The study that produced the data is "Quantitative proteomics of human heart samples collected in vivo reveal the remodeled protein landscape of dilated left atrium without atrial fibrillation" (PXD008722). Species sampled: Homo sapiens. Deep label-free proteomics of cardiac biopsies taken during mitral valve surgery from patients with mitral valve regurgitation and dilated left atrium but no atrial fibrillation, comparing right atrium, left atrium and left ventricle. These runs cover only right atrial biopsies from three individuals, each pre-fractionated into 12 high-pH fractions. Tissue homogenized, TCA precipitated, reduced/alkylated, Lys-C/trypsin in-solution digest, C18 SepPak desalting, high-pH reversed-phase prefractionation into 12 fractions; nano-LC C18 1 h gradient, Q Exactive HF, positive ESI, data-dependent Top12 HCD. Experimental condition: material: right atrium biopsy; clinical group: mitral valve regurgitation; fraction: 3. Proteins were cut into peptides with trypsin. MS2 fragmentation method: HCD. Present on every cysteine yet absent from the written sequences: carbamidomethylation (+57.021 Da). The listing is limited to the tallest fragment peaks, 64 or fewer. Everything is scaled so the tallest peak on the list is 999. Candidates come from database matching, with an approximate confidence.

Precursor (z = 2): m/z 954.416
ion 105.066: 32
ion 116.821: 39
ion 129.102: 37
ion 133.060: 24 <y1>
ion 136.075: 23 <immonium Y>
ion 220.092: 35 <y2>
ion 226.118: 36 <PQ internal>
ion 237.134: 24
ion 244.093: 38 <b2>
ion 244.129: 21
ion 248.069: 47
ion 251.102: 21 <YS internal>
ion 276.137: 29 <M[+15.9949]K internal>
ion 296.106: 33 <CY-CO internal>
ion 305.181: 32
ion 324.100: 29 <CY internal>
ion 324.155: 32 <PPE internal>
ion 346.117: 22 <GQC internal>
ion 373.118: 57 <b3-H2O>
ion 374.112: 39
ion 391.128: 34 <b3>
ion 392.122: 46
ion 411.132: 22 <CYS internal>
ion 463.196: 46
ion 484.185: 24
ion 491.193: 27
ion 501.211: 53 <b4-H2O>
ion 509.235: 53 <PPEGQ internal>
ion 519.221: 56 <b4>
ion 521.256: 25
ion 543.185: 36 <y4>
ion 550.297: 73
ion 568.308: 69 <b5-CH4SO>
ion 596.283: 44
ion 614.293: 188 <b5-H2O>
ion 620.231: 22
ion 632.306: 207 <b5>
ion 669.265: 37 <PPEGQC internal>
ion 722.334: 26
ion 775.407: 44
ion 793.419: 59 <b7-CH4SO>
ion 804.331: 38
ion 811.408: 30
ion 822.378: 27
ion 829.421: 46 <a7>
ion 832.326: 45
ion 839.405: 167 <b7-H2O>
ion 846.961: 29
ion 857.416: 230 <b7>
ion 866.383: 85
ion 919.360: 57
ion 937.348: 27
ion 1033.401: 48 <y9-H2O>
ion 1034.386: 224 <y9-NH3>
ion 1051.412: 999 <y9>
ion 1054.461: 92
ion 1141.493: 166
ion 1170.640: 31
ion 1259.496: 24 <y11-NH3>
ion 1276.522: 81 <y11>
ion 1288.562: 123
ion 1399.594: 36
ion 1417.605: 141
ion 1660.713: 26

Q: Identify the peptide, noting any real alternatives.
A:
1) ENM[+15.9949]KLPQPPEGQCYSN	0.99

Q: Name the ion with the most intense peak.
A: The peak at m/z 1051.412 is the ion y9, which here means the last 9 residues (PPEGQCYSN), charge 1+.

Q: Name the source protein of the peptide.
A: Ubiquitin-conjugating enzyme E2 variant 1 (UBE2V1, Q13404), residues 132 to 147.

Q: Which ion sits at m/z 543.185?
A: The ion y4 gives the peak at m/z 543.185; it corresponds to the last 4 residues (CYSN), charge 1+.